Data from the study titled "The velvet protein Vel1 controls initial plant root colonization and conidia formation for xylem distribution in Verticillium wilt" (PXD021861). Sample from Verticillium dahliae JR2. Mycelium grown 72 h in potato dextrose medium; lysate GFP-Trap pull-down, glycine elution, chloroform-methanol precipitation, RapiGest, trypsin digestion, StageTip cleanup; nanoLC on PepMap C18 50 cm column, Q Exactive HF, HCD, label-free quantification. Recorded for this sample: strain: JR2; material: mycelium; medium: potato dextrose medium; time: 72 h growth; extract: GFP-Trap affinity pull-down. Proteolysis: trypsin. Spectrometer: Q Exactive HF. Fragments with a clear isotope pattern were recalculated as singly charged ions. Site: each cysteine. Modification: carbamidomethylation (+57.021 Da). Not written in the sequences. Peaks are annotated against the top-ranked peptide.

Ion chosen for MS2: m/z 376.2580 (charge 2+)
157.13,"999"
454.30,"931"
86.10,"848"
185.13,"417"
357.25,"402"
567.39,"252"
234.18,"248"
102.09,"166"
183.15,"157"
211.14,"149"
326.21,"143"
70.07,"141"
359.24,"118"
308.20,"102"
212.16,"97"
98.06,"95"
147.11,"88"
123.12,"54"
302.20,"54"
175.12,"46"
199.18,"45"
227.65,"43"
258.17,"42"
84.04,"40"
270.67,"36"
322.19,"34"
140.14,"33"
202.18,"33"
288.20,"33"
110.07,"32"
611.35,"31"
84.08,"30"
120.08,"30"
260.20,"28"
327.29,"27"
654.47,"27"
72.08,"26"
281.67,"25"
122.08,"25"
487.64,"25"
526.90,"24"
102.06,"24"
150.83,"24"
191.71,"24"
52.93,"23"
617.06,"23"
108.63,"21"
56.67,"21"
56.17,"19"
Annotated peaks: y(1) +K at 147.11, y(2) +L at 260.20, y(3) +P at 357.25, y(4) +P at 454.30, y(4)²⁺ at 227.65, y(5) +L at 567.39, b(2) +AI at 185.13, a(2) at 157.13, int LP-CO at 183.15, int LP at 211.14, int LPP at 308.20, immonium P at 70.07, immonium K-NH3 at 84.08, immonium L/I at 86.10
Possible peptides:
1) AILPPLK | 0.90
Elemental formula: C37H66N8O8
Calculated monoisotopic mass: 750.5004 Da
Intensity explained: 72%
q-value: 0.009
Precursor neutral mass: 750.501 Da
Residues whose order the peaks leave open: A1-I2